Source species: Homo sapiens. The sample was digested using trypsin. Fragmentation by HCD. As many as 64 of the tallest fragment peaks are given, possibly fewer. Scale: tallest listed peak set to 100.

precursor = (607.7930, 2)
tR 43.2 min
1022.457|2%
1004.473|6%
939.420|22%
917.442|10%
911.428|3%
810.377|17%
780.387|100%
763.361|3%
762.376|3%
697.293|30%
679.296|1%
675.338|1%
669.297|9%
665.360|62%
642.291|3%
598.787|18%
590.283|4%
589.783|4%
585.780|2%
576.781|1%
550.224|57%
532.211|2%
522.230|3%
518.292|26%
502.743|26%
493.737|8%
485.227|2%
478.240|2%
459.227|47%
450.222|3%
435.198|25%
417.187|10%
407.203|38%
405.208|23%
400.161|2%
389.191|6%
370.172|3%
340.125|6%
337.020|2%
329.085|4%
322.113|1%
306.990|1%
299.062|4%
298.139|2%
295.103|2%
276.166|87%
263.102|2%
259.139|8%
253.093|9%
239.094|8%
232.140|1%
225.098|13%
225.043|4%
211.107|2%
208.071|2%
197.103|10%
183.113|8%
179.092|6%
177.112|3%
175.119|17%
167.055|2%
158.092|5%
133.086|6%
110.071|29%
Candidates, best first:
1. (-17.03)-QVSHDFLETR, firm, 99%
Modified residues: cyclisation to pyroglutamate on the N-terminus
Elemental formula: C53H79N15O18
Monoisotopic mass: 1213.5728 Da
Matched intensity: 91%
Bond coverage: 8 of 9
Protein: F-box only protein 34 (FBXO34, Q9NWN3)
Species: Homo sapiens
Order taken from the database: Q1-V2
Labelled peaks: y_6 (780.387); y_2 (276.166); y_5 (665.360); b_5 (550.224); y_7++ (459.227); a_4 (407.203); b_6 (697.293); imm(H) (110.071); y_8++ (502.743); y_4 (518.292); b_4 (435.198); y_3 (405.208); b_8 (939.420); parent-H2O++ (598.787); b_7 (810.377); y_1 (175.119); int(SH) (225.098); int(SH-CO) (197.103); y_7 (917.442); b_4-H2O (417.187); a_6 (669.297); int(HD) (253.093); y_2-NH3 (259.139); a_2 (183.113); y_8-H2O++ (493.737); int(SHD) (340.125); y_8 (1004.473); y_1-NH3 (158.092); y_6-H2O (762.376); y_7-H2O++ (450.222); a_5 (522.230); a_8 (911.428); y_6-NH3 (763.361); int(DF) (263.102); b_5-H2O (532.211); b_3 (298.139); int(HDF) (400.161); b_9-H2O (1022.457); b_2 (211.107); int(SHD-H2O) (322.113)